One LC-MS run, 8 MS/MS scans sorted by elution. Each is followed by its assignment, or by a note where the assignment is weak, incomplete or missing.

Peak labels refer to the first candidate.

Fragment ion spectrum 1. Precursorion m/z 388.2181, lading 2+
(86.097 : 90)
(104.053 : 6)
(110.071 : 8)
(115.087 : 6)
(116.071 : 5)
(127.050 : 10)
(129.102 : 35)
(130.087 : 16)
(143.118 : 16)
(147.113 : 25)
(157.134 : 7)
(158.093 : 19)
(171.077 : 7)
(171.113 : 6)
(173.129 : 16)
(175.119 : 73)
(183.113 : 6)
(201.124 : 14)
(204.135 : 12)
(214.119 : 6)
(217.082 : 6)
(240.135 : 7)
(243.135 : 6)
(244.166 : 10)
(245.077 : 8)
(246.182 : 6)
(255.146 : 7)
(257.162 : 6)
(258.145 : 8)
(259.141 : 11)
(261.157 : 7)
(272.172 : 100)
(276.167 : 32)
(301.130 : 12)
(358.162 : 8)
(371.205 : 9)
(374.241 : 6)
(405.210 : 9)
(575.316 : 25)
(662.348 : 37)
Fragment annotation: {"y1": 175.119, "y2": 276.167, "y3": 405.210, "y5": 575.316, "y6": 662.348, "b2": 201.124, "b3": 258.145, "y1-NH3": 158.093, "y2-NH3": 259.141, "b2-H2O": 183.113, "b3-H2O": 240.135, "a2": 173.129, "int GI-CO": 143.118, "int GI": 171.113, "int IE": 243.135, "Imm-L/I": 86.097}
What it could be:
- LSGIETR, 99%
Monoisotopic mass: 774.4236 Da
Share of listed intensity explained: 53%
Cleavages seen: 6 of 6

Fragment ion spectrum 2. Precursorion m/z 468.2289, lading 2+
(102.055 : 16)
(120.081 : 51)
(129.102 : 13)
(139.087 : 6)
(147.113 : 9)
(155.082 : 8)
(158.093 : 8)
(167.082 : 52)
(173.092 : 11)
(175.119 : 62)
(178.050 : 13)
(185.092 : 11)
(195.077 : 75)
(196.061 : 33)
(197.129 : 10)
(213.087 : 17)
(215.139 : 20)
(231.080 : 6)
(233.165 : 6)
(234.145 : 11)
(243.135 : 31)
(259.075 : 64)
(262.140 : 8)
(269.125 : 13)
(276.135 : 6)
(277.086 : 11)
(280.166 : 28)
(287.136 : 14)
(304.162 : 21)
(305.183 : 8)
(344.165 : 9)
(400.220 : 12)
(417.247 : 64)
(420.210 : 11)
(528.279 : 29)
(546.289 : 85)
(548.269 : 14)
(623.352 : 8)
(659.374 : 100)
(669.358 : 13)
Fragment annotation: {"y1": 175.119, "y2": 304.162, "y3": 417.247, "y4": 546.289, "y5": 659.374, "b2": 277.086, "y1-NH3": 158.093, "y2-NH3": 287.136, "y3-NH3": 400.220, "y4-H2O": 528.279, "b2-CH4SO": 213.087, "b2-H2O": 259.075, "a1": 102.055, "int IE-CO": 215.139, "int IE": 243.135}
What it could be:
- EM[Oxidation]IELER, 99%
Monoisotopic mass: 934.4430 Da
Share of listed intensity explained: 56%
Cleavages seen: 5 of 6

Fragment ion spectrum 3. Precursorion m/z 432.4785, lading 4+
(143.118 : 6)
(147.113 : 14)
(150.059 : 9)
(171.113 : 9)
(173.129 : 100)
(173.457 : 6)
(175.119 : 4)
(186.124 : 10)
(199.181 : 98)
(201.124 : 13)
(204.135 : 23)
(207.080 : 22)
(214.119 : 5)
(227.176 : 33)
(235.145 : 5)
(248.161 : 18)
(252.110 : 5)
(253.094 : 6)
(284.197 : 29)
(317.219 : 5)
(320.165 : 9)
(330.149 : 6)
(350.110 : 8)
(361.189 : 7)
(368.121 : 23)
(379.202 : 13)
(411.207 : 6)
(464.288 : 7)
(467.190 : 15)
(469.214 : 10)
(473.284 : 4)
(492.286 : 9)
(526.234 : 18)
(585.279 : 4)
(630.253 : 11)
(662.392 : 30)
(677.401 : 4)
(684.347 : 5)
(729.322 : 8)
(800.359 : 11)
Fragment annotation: {"y1": 147.113, "y2": 204.135, "y3": 317.219, "y4": 464.288, "y6": 677.401, "y2-H2O": 186.124, "a2": 201.124}
What it could be:
- IDDHVYVAHNVFIGK, 90%
Monoisotopic mass: 1725.8839 Da
Share of listed intensity explained: 12%
Cleavages seen: 5 of 14

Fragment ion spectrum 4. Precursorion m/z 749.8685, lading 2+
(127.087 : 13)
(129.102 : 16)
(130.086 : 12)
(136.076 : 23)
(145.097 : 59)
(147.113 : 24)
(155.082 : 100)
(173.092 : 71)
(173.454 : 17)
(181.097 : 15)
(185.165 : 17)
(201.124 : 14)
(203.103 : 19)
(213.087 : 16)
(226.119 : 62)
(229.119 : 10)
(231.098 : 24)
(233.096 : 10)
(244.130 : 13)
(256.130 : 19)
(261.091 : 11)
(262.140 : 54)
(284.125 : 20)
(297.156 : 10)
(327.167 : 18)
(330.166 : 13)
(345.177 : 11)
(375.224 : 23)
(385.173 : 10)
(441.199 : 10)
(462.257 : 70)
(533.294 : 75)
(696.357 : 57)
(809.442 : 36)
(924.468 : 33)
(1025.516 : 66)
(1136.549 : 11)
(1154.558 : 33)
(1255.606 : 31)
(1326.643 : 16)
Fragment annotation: {"y1": 147.113, "y2": 262.140, "y3": 375.224, "y4": 462.257, "y5": 533.294, "y6": 696.357, "y7": 809.442, "y8": 924.468, "y9": 1025.516, "y10": 1154.558, "y11": 1255.606, "y12": 1326.643, "b2": 173.092, "b3": 244.130, "b4": 345.177, "y1-H2O": 129.102, "y1-NH3": 130.086, "y10-H2O": 1136.549, "b2-H2O": 155.082, "b3-H2O": 226.119, "b4-H2O": 327.167, "a2": 145.097, "int SI": 201.124, "int TE-CO": 203.103, "int TE-H2O": 213.087, "int DL": 229.119, "int TE": 231.098, "int TDL": 330.166, "Imm-Y": 136.076}
What it could be:
- ATATETDLYASIDK, 99%
Monoisotopic mass: 1497.7199 Da
Share of listed intensity explained: 87%
Cleavages seen: 12 of 13

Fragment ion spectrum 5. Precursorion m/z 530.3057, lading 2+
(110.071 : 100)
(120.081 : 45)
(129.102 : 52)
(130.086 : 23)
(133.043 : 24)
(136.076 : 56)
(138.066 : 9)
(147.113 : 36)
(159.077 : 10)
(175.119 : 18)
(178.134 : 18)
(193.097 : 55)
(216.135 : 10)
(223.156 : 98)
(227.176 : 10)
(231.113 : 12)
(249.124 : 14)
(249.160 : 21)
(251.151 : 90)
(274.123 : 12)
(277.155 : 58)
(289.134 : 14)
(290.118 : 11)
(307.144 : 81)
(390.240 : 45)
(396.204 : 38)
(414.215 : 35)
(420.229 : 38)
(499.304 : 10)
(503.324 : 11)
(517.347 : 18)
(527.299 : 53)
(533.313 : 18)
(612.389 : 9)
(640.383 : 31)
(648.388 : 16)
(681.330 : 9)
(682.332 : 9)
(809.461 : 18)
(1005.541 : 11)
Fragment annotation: {"y1": 147.113, "y2": 307.144, "y3": 420.229, "y4": 533.313, "y6": 809.461, "b2": 251.151, "b3": 414.215, "b4": 527.299, "b5": 640.383, "y1-H2O": 129.102, "y1-NH3": 130.086, "y2-H2O": 289.134, "y2-NH3": 290.118, "b3-H2O": 396.204, "a2": 223.156, "a4": 499.304, "a5": 612.389, "int II": 227.176, "int LY-CO": 249.160, "int LC[Carbamidomethyl]": 274.123, "int LY": 277.155, "int LYI": 390.240, "int LYII": 503.324, "Imm-H": 110.071, "Imm-C(cam)": 133.043, "Imm-Y": 136.076}
What it could be:
- HLYIILC[Carbamidomethyl]K, 99%
Monoisotopic mass: 1058.5947 Da
Share of listed intensity explained: 80%
Cleavages seen: 6 of 7

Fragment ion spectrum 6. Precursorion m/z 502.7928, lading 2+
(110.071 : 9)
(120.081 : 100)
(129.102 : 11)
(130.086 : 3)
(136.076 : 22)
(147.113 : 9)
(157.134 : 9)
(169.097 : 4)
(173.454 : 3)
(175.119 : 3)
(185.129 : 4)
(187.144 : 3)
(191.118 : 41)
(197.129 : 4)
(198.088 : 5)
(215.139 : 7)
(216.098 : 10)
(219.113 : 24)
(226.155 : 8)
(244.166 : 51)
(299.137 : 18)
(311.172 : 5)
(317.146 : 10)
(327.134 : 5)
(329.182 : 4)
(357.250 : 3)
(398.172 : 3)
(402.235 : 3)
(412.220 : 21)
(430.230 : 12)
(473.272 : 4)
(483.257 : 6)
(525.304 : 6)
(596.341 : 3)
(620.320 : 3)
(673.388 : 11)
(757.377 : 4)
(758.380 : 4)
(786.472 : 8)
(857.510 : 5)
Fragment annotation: {"y1": 147.113, "y2": 244.166, "y3": 357.250, "y6": 673.388, "y7": 786.472, "y8": 857.510, "b2": 219.113, "y1-H2O": 129.102, "y1-NH3": 130.086, "y2-H2O": 226.155, "a2": 191.118, "int AL-CO": 157.134, "int AL": 185.129, "int LT-CO": 187.144, "int LT-H2O": 197.129, "int TN-H2O": 198.088, "int LT": 215.139, "int TN": 216.098, "int TNT-H2O": 299.137, "int LTN-H2O": 311.172, "int TNT": 317.146, "int LTN": 329.182, "int LTNT": 430.230, "Imm-F": 120.081}
What it could be:
- FALTNTIPK, 99%
Monoisotopic mass: 1003.5702 Da
Share of listed intensity explained: 78%
Cleavages seen: 6 of 8

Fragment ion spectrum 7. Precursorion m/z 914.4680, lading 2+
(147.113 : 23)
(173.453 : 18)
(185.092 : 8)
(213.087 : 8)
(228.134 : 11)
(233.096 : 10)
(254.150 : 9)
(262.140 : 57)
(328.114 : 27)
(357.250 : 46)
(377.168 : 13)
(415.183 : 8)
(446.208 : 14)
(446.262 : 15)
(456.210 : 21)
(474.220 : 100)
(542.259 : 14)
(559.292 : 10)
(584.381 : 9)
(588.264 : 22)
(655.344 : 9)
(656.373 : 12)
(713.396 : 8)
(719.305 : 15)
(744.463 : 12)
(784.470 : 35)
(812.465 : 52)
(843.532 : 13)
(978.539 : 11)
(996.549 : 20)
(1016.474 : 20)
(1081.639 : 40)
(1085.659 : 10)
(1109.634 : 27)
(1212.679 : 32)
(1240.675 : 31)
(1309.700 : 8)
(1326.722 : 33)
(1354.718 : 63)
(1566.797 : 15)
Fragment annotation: {"y1": 147.113, "y2": 262.140, "y3": 377.168, "y4": 474.220, "y5": 588.264, "y6": 719.305, "y9": 1016.474, "b6": 656.373, "b7": 713.396, "b8": 812.465, "b10": 996.549, "b11": 1109.634, "b12": 1240.675, "b13": 1354.718, "b15": 1566.797, "y4-H2O": 456.210, "b3-H2O": 254.150, "b10-H2O": 978.539, "a8": 784.470, "a11": 1081.639, "a12": 1212.679, "a13": 1326.722, "int PS": 185.092, "int PD": 213.087, "int PDD": 328.114, "int SIMN": 446.208}
What it could be:
- GTIIRDGVPSIMNPDDK, 99%
Monoisotopic mass: 1826.9196 Da
Share of listed intensity explained: 79%
Cleavages seen: 10 of 16

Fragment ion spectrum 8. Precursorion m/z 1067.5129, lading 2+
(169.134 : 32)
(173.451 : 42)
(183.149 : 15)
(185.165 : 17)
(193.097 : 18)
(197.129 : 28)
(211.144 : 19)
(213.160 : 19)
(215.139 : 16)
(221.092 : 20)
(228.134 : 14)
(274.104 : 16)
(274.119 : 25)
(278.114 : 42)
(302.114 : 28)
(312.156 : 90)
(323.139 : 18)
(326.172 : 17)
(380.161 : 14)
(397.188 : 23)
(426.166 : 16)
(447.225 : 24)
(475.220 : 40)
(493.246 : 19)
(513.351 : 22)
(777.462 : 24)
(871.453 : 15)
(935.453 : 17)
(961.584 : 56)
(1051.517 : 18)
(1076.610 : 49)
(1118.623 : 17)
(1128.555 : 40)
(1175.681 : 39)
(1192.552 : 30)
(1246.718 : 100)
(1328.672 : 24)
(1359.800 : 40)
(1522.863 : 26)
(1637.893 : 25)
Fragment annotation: {"y8": 935.453, "y11": 1192.552, "b2": 221.092, "b3": 278.114, "y8-CH4SO": 871.453, "y11-CH4SO": 1128.555, "y13-CH4SO": 1328.672, "a2": 193.097}
What it could be:
- GYGFLGFSIGAEGEDNM[Oxidation]ILK, 60%
Probably mixed in: DWPVDYIAVDAIYTPIRK/2 at m/z 1068.06, with b2 302.114, y4 513.351, y6 777.462, y8 961.584, y9 1076.610, y10 1175.681, y11 1246.718, y12 1359.800, y13 1522.863, y14 1637.893

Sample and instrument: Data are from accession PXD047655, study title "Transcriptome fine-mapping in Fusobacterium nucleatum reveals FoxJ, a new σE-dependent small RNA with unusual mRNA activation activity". Sample organism: Fusobacterium nucleatum subsp. nucleatum ATCC 23726. Sample details: strain: ATCC 23726; material: cells; genome: NZ_CP028109.1. Digest: trypsin. The peptide ions were fragmented by HCD; the mass spectrometer was Orbitrap Fusion.